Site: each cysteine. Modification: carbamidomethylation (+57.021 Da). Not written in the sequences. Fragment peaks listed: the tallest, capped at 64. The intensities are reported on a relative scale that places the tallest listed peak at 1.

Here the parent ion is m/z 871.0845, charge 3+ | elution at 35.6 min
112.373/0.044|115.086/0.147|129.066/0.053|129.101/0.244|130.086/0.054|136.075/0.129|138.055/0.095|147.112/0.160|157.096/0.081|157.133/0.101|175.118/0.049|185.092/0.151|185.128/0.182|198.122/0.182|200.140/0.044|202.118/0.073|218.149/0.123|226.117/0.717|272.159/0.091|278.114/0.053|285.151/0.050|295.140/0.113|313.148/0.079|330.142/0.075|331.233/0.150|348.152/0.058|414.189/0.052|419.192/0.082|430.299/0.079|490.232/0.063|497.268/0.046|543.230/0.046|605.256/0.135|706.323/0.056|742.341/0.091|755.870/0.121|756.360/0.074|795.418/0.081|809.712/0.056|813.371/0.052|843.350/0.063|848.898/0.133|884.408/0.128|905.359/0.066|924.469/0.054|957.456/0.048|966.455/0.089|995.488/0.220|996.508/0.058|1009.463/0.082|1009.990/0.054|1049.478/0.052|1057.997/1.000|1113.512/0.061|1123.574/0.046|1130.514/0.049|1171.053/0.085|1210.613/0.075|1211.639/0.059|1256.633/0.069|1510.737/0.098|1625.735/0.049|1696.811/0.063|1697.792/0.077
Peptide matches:
1. LASPQPSYAADANDSKAEYSDVLAK: near certain
Mods: none
Elemental formula: C113H175N29O42
Calculated mass: 2610.2449 Da
Bonds covered: 16 of 24
Taxon: Homo sapiens
Observed mass: 2610.232 Da
Order not fixed by the main ion series: L1-A2, P4-Q5, S7-Y8, A12-D14, S15-K16, Y19-D21
Peak labels: y20++ = 1057.997 | int. PQ = 226.117 | y1-H2O = 129.101 | y9 = 995.488 | b2 = 185.128 | int. PQ-CO = 198.122 | y1 = 147.112 | int. SP = 185.092 | y3 = 331.233 | int. PSYAAD = 605.256 | y16++ = 848.898 | imm Y = 136.075 | y17++ = 884.408 | y2 = 218.149 | y14++ = 755.870 | int. SPQ-H2O = 295.140 | a2 = 157.133 | y14 = 1510.737 | b3 = 272.159 | y19++ = 1009.463 | int. PSYA = 419.192 | int. SP-CO = 157.096 | y7 = 795.418 | y4 = 430.299 | int. SPQ = 313.148 | int. PSY-H2O = 330.142 | y11 = 1210.613 | y16 = 1696.811 | y21-NH3++ = 1113.512 | int. PSY = 348.152 | y23+++ = 809.712 | y1-NH3 = 130.086 | y8 = 924.469 | y15++ = 813.371 | y20-NH3++ = 1049.478 | y15 = 1625.735 | b5 = 497.268 | y2-H2O = 200.140

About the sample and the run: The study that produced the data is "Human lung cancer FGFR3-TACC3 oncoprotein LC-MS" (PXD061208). The sample was taken from Homo sapiens. Digest: trypsin. Spectra from Orbitrap Exploris 480, fragmentation method HCD.